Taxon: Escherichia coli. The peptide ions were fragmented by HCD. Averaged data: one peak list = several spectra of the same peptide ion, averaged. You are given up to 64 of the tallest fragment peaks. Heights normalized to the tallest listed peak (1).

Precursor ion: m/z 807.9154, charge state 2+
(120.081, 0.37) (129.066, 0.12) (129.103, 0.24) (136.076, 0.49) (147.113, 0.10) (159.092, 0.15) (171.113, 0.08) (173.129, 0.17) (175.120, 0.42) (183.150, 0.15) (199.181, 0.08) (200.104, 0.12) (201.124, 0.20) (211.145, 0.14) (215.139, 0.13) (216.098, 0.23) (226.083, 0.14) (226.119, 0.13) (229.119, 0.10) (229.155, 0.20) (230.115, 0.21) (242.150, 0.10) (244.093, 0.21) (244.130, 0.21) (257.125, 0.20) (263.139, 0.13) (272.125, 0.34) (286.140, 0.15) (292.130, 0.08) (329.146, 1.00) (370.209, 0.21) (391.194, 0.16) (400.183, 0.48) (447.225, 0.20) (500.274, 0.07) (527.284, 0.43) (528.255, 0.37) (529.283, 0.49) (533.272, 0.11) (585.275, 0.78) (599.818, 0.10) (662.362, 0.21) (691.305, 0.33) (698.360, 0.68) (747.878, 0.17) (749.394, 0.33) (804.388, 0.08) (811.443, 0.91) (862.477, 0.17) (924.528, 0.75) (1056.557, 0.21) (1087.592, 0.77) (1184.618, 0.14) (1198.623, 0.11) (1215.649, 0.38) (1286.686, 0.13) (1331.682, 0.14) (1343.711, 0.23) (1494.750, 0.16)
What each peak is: y1 175.120 | y3 391.194 | y5 585.275 | y6 698.360 | y7 811.443 | y8 924.528 | y10 1215.649 | y11 1286.686 | y12 1343.711 | b2 272.125 | b3 329.146 | b4 400.183 | b6 691.305 | b7 804.388 | y10-NH3 1198.623 | y10-NH3 2+ 599.818 | a2 244.130 | int. GA 129.066 | int. IG 171.113 | int. AQ 200.104 | int. IGA 242.150 | int. GAQ 257.125 | int. QY 292.130 | int. IGAQ 370.209 | Y immonium 136.076
Proposed peptide: [Carbamyl]-DIGAQYIIIGHSER - almost certain
Modified residues: carbamylation on the N-terminus
Monoisotopic mass: 1613.8162 Da
Protein match: Triosephosphate isomerase (tpiA, P0A858)
Protein positions: 85-98
Protein's organism: Escherichia coli
Order not shown by the fragments: D1-I2, Q5-Y6, G10-H11, S12-E13